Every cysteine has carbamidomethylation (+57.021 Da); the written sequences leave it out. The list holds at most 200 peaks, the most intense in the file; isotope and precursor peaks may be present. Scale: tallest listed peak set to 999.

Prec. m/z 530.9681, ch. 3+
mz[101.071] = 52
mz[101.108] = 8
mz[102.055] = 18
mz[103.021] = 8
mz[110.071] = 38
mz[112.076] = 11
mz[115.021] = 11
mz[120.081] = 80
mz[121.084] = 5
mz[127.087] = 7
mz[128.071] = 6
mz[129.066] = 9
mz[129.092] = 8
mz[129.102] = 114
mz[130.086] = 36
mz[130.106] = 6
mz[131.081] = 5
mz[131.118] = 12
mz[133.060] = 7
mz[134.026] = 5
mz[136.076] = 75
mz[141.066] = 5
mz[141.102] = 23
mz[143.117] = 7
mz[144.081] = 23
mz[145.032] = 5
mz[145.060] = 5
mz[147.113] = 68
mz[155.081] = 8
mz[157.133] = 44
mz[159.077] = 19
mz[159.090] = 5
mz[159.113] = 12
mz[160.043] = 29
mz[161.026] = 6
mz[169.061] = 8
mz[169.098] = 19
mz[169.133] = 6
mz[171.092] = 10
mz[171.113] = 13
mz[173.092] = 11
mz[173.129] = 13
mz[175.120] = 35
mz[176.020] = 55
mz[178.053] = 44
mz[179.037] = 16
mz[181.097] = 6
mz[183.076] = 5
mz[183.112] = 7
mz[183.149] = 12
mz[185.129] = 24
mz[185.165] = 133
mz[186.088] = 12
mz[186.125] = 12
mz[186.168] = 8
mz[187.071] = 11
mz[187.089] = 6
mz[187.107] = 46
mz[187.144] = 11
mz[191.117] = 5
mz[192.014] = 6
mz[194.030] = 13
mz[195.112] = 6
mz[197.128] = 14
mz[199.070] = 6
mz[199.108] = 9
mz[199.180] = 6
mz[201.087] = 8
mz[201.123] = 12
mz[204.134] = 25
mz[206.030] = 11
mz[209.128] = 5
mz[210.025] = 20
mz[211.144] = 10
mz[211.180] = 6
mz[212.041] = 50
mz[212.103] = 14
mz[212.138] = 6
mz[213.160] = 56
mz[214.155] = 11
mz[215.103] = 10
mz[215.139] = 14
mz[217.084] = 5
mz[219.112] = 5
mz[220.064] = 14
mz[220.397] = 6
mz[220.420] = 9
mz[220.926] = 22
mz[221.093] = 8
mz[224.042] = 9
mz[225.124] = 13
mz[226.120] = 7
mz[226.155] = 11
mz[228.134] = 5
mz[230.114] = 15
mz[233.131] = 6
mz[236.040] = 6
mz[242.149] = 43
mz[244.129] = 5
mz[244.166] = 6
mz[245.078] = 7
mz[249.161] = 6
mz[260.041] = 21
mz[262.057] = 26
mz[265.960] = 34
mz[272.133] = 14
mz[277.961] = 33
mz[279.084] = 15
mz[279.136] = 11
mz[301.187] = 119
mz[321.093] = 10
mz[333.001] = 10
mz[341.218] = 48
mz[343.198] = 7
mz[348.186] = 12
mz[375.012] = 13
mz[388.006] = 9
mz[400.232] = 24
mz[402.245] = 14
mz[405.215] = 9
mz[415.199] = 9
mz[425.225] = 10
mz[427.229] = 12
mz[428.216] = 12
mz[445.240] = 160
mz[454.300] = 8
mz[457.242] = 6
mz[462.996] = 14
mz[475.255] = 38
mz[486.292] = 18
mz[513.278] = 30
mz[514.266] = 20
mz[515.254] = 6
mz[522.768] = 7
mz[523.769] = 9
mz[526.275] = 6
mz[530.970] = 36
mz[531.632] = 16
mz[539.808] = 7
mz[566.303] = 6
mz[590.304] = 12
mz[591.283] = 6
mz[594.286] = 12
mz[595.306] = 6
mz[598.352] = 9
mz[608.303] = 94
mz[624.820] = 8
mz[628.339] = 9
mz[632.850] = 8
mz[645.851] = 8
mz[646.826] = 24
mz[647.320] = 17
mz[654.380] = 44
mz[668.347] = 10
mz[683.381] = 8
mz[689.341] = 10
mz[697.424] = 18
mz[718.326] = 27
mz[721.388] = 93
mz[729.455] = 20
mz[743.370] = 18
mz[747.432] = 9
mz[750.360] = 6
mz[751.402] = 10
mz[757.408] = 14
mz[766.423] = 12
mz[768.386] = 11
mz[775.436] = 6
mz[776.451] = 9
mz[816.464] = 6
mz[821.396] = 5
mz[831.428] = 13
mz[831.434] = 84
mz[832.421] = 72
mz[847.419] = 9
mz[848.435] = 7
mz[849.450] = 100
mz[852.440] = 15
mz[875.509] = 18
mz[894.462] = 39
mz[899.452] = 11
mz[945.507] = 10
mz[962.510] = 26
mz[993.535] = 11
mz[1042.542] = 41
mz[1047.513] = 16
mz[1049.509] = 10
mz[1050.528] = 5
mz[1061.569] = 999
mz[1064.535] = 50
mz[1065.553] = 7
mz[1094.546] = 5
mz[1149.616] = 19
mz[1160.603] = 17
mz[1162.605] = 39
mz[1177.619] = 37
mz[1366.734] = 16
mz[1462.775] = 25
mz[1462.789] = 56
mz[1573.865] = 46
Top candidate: KPTGTLVHDDLLPGK - 90%
Modified residues: none
Explained intensity: 16%
Bonds covered: 12 of 14
Measured neutral mass: 1589.882 Da
Order taken from the database: G4-L6
Interpreted peaks: y1 at 147.113, y2 at 204.134, y3 at 301.187, y7 at 757.408, y8 at 894.462, y9 at 993.535, y12^2 at 632.850, y14 at 1462.789, b2 at 226.155, b6 at 598.352, b7 at 697.424, b9^2 at 475.255, b10 at 1064.535, b11 at 1177.619, b12^2 at 645.851, y1-H2O at 129.102, y1-NH3 at 130.086, y2-H2O at 186.125, y2-NH3 at 187.107, b2-NH3 at 209.128, b8-H2O at 816.464, b10-NH3 at 1047.513, b10-H2O^2 at 523.769, b11-NH3 at 1160.603, a1 at 101.108, Imm-H at 110.071, y1-H2O+i at 130.106

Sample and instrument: Enzymatic digestion was performed using trypsin. Note that fragments of known charge are reported as if singly charged.